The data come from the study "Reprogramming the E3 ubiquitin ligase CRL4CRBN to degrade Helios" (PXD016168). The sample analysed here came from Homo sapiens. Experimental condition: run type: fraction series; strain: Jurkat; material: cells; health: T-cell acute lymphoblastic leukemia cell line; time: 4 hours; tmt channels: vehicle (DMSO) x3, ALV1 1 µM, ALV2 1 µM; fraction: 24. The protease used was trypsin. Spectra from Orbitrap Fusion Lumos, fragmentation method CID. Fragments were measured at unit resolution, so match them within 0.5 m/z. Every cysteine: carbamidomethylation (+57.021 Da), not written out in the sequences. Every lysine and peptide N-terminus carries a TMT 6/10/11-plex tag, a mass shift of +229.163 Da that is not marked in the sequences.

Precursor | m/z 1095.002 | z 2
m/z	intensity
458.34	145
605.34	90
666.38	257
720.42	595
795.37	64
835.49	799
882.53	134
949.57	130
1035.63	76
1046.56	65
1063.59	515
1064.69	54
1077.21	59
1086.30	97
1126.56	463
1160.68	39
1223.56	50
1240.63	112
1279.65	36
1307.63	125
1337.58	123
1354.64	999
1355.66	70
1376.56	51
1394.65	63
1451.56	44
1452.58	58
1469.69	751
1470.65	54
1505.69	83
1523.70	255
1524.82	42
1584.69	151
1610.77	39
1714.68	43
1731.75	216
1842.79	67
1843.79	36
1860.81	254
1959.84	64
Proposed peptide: VEFDDNNPFSESFQER
Estimated confidence: 99%
Runners-up: none
Molecular formula: C93[13C]4H138N23[15N]O34 | Monoisotopic mass: 2187.9912 Da | Matched intensity: 98% | Bonds covered: 12 of 15 | Source protein: Histone-lysine N-methyltransferase 2C (KMT2C, Q8NEZ4) | Residues: 3383-3398 | Measured neutral mass: 2187.989 Da | Stretches of unproven order: F13-R16
Matched peaks:
b2 458.34
b3 605.34
y5 666.38
b4 720.42
y6 795.37
b5 835.49
y7 882.53
b6 949.57
a7 1035.63
b7-NH3 1046.56
b7 1063.59
b7 M+1 1064.69
precursor-H2O++ 1086.30
y9 1126.56
b8 1160.68
y10-NH3 1223.56
y10 1240.63
a9 1279.65
b9 1307.63
y11-NH3 1337.58
y11 1354.64
y11 M+1 1355.66
b10-H2O 1376.56
b10 1394.65
y12-H2O 1451.56
y12-NH3 1452.58
y12 1469.69
y12 M+1 1470.65
b11-H2O 1505.69
b11 1523.70
b11 M+1 1524.82
y13 1584.69
b12 1610.77
y14-NH3 1714.68
y14 1731.75
y15-H2O 1842.79
y15 1860.81